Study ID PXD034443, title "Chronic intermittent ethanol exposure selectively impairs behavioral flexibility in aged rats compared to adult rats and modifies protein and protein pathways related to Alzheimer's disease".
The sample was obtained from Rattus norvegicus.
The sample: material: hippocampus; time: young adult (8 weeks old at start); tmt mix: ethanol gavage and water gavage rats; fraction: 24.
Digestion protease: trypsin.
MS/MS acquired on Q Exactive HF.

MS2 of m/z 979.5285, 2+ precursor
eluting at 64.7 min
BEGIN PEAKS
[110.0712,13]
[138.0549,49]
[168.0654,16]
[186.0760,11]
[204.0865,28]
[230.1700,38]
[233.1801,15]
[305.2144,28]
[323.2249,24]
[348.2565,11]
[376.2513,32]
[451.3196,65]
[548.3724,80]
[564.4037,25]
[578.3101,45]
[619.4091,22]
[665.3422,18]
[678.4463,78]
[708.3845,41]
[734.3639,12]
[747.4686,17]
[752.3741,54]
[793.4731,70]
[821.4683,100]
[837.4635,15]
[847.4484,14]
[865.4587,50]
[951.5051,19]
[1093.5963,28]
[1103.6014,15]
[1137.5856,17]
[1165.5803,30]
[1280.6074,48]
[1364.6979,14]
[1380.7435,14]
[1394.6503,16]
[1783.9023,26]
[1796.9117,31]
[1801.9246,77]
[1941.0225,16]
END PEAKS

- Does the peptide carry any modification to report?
  Yes (a TMTpro tag on the N-terminus, deamidation on N9 and a TMTpro tag on K12).

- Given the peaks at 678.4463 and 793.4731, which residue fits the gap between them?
  Observed difference: 115.0268. Matching residue: asparagine (N) with deamidation. Residue mass: 115.0269.

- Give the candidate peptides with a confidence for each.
  [+304.2071]-ASDSSINWN[+0.9840]NLK[+304.2071] (0.99)

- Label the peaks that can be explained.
  intact tag 305.2144 | a1 348.2565 | b1 376.2513 | y1 451.3196 | y2 564.4037 | b3 578.3101 | b4 665.3422 | y3 678.4463 | b5-H2O 734.3639 | b5 752.3741 | y4 793.4731 | a6 837.4635 | b6-H2O 847.4484 | b6 865.4587 | y6 1093.5963 | a8 1137.5856 | b8 1165.5803 | b9 1280.6074 | y9 1380.7435 | b10 1394.6503